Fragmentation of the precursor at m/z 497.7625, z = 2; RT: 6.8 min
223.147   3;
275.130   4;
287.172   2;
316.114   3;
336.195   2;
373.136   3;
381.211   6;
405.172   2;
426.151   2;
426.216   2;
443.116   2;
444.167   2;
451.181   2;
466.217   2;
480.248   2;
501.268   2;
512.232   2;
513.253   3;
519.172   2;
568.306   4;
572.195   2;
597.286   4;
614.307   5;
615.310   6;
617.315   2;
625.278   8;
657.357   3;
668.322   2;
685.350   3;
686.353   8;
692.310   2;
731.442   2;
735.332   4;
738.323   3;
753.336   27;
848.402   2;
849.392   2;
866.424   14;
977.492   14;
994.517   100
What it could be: {"KLQEDAYK": 0.99}
Molecular formula: C44H71N11O15; Mass error: -2.7 ppm; Intensity explained: 72%; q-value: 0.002; Protein match: UBX domain-containing protein 2 (UBX2, Q04228); Precursor neutral mass: 993.510 Da; Order not fixed by the main ion series: E4-D5
Annotated peaks:
223.147   3 <n/a>;
275.130   4 <n/a>;
287.172   2 <n/a>;
316.114   3 <int(EDA)>;
336.195   2 <n/a>;
373.136   3 <int(QED)>;
381.211   6 <y3>;
405.172   2 <n/a>;
426.151   2 <n/a>;
426.216   2 <n/a>;
443.116   2 <n/a>;
444.167   2 <int(QEDA)>;
451.181   2 <n/a>;
466.217   2 <n/a>;
480.248   2 <n/a>;
501.268   2 <n/a>;
512.232   2 <n/a>;
513.253   3 <n/a>;
519.172   2 <n/a>;
568.306   4 <n/a>;
572.195   2 <n/a>;
597.286   4 <b5-NH3>;
614.307   5 <b5>;
615.310   6 <n/a>;
617.315   2 <n/a>;
625.278   8 <y5>;
657.357   3 <a6>;
668.322   2 <b6-NH3>;
685.350   3 <b6>;
686.353   8 <n/a>;
692.310   2 <n/a>;
731.442   2 <n/a>;
735.332   4 <y6-H2O>;
738.323   3 <n/a>;
753.336   27 <y6>;
848.402   2 <b7>;
849.392   2 <y7-NH3>;
866.424   14 <y7>;
977.492   14 <n/a>;
994.517   100 <precursor>

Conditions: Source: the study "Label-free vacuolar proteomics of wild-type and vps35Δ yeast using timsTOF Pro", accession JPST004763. The sample was sourced from Saccharomyces cerevisiae. Digestion protease: trypsin. Instrument = timsTOF Pro.